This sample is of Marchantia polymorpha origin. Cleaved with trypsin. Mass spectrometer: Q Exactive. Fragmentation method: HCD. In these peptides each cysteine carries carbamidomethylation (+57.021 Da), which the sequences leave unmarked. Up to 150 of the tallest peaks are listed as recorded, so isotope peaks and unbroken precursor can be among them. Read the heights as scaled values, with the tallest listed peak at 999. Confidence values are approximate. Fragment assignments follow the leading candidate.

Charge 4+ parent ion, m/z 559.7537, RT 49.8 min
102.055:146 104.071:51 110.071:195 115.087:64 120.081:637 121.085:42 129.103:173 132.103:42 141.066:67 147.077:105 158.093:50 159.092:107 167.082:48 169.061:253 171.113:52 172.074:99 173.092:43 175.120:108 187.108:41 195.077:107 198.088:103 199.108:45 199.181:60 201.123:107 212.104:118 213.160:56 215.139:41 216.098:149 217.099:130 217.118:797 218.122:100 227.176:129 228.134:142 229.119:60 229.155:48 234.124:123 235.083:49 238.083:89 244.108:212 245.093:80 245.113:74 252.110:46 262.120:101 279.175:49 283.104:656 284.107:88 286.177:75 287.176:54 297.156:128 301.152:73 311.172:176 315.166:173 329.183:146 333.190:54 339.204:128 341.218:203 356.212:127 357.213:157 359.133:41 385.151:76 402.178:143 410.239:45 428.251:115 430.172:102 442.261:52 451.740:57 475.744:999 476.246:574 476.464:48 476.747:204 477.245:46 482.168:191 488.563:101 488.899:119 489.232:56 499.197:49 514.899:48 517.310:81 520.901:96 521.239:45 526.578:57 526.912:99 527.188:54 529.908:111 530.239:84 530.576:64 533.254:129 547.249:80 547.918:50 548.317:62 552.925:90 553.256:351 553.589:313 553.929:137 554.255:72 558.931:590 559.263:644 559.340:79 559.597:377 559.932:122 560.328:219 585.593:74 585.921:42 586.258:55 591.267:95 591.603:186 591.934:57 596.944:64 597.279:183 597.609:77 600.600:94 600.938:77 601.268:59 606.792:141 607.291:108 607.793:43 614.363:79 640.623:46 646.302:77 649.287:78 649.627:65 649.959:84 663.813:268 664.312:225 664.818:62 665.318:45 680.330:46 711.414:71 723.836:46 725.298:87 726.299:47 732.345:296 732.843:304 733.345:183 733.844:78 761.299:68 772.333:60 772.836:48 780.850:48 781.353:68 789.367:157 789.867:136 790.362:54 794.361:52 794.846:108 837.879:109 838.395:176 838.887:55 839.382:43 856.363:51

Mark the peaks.
175.120 [y1+ +R] | 680.330 [y6+] | 475.744 [y8++ +NR] | 533.254 [y9++ +D] | 606.792 [y10++ +F] | 663.813 [y11++ +N] | 732.345 [y12++ +H] | 488.563 [y12+++] | 789.367 [y13++ +N] | 526.578 [y13+++] | 837.879 [y14++ +P] | 596.944 [y15+++ +N] | 586.258 [b10++] | 158.093 [y1-NH3+] | 723.836 [y12-NH3++] | 780.850 [y13-NH3++] | 169.061 [b2-H2O+] | 283.104 [b3-H2O+] | 430.172 [b4-H2O+] | 102.055 [a1+] | 725.298 [int(PNHNFD)] | 110.071 [imm. H] | 120.081 [imm. F] | 121.085 [imm. F 13C] | 284.107 [b3-H2O+ 13C] | 476.246 [y8++ 13C] | 476.747 [y8++ 13C2] | 477.245 [y8++ 13C3] | 488.899 [y12+++ 13C] | 489.232 [y12+++ 13C2] | 526.912 [y13+++ 13C] | 607.291 [y10++ 13C] | 607.793 [y10++ 13C2] | 664.312 [y11++ 13C] | 664.818 [y11++ 13C2] | 665.318 [y11++ 13C3] | 726.299 [int(PNHNFD) 13C] | 732.843 [y12++ 13C] | 733.345 [y12++ 13C2] | 733.844 [y12++ 13C3] | 781.353 [y13-NH3++ 13C] | 789.867 [y13++ 13C] | 790.362 [y13++ 13C2]

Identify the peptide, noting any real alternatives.
1. EGNFNPNHNFDNREAAFSR | 0.99

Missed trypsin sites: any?
1 in total, after R13.